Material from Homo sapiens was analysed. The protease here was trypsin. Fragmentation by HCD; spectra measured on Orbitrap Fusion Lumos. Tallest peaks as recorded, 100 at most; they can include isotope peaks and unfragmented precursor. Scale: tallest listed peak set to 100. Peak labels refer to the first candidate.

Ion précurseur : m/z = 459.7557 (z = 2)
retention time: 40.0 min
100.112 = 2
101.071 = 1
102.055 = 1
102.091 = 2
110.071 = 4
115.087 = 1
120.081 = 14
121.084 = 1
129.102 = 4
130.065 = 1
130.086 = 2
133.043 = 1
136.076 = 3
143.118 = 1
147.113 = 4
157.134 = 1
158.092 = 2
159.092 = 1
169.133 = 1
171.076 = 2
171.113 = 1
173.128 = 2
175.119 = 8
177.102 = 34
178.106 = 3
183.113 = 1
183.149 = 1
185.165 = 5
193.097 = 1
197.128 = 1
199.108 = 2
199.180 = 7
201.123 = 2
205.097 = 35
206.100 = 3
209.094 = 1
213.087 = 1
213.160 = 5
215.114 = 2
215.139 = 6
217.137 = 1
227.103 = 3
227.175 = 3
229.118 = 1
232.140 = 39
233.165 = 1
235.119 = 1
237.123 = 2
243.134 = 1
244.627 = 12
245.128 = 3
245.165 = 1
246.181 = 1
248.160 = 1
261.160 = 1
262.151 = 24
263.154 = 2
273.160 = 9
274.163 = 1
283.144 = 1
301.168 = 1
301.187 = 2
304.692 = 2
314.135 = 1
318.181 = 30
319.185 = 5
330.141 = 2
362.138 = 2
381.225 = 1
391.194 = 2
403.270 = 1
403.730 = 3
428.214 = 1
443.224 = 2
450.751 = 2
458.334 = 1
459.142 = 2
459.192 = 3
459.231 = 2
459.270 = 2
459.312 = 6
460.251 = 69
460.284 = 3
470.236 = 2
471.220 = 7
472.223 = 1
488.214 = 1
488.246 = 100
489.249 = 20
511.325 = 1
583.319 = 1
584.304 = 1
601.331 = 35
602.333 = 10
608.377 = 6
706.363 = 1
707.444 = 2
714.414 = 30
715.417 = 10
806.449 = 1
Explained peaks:
175.119: y1
262.151: y2
391.194: y3
488.246: y4
244.627: y4++
601.331: y5
301.168: y5++
714.414: y6
205.097: b2
318.181: b3
158.092: y1-NH3
470.236: y4-H2O
471.220: y4-NH3
583.319: y5-H2O
584.304: y5-NH3
177.102: a2
450.751: precursor-H2O++
199.108: PE-CO internal
199.180: LL-CO internal
209.094: PE-H2O internal
227.103: PE internal
227.175: LL internal
233.165: FL-CO internal
261.160: FL internal
314.135: PES internal
102.055: Imm-E
120.081: Imm-F
121.084: Imm-F isotope
178.106: a2 isotope
206.100: b2 isotope
245.128: y4++ isotope
263.154: y2 isotope
319.185: b3 isotope
472.223: y4-NH3 isotope
489.249: y4 isotope
602.333: y5 isotope
715.417: y6 isotope
Interpretation: GFLLPESR, 99%
Modified residues: none | Formula: C42H67N11O12 | Theoretical neutral mass: 917.4971 Da | Precursor mass error: -0.2 ppm | Bond coverage: 6 of 7 | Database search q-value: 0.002 | From protein: Mast cell carboxypeptidase A (CPA3, P15088) | Species: Homo sapiens | Precursor neutral mass: 917.497 Da | Termini: one end was not made by the enzyme | Order taken from the database: G1-F2